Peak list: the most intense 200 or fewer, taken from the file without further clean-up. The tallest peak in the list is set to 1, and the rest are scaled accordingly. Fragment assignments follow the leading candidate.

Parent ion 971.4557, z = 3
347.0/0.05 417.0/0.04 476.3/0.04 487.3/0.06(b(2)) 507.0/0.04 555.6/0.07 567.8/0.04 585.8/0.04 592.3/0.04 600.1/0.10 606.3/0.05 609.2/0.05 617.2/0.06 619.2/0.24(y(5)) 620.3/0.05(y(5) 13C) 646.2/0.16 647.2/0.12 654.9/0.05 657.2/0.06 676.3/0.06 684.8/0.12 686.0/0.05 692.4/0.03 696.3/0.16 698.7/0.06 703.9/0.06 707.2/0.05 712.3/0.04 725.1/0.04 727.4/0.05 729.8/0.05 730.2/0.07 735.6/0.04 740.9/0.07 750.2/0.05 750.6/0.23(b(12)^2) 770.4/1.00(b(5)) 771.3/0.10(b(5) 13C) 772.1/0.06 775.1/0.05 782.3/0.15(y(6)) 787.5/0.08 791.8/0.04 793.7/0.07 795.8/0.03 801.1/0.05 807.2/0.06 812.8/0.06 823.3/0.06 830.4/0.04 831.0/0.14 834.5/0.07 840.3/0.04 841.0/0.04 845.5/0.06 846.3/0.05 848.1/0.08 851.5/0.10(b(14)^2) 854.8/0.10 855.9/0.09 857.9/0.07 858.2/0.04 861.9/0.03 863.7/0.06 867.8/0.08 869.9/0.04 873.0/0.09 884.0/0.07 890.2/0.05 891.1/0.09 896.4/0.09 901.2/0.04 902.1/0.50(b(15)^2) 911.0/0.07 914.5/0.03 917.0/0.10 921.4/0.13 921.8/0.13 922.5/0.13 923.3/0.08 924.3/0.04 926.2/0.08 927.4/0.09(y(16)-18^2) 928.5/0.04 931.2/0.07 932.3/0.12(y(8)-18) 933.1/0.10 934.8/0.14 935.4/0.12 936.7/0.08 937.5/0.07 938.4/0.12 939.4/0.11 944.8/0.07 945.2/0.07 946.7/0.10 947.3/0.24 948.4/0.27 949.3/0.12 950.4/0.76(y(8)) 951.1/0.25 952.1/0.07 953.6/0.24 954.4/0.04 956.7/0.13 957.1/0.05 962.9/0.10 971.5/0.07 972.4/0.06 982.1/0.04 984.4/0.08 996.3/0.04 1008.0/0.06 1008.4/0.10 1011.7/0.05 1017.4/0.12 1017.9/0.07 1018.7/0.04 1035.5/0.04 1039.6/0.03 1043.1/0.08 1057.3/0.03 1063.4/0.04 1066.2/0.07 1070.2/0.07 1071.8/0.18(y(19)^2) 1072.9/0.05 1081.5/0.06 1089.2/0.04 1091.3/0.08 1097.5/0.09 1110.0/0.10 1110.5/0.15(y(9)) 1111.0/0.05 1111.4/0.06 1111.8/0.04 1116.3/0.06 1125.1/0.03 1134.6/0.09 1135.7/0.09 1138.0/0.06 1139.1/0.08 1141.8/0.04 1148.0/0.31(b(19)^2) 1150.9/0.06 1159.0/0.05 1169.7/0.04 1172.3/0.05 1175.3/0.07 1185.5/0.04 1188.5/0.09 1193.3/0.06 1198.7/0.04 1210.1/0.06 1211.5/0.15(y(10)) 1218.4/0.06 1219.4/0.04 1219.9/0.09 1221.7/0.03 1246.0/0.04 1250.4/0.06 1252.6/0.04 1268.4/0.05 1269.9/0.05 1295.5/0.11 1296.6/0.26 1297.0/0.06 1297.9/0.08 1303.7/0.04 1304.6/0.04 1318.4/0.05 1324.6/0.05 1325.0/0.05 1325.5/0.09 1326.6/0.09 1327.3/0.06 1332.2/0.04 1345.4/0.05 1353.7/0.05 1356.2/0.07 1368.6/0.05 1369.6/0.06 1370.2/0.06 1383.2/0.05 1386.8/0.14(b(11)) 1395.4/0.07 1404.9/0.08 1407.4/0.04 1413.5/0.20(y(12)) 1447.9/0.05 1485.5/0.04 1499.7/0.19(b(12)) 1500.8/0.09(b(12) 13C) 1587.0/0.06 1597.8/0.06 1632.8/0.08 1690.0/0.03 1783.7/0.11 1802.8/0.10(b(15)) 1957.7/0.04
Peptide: [TMT6plex]-EQLGLPSSDTEISDTC[Carbamidomethyl]PAYDEEAR (99%)
Modified residues: a TMT 6/10/11-plex tag on the N-terminus and carbamidomethylation on C16 | Chemical formula: C118[13C]4H191N30[15N]O49S | Calculated mass: 2911.3232 Da | Matched intensity: 28% | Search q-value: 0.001 | Precursor neutral mass: 2911.345 Da

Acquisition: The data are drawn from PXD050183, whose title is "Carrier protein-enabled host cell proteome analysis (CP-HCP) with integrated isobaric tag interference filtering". The material is from Escherichia coli. Sample conditions: strain: DH5-alpha; material: cell lysate digest; medium: LB broth. Digest: trypsin. Tandem mass spectra were obtained on Orbitrap Fusion by means of CID fragmentation. Fragment masses are of low resolution, good to about 0.5 m/z.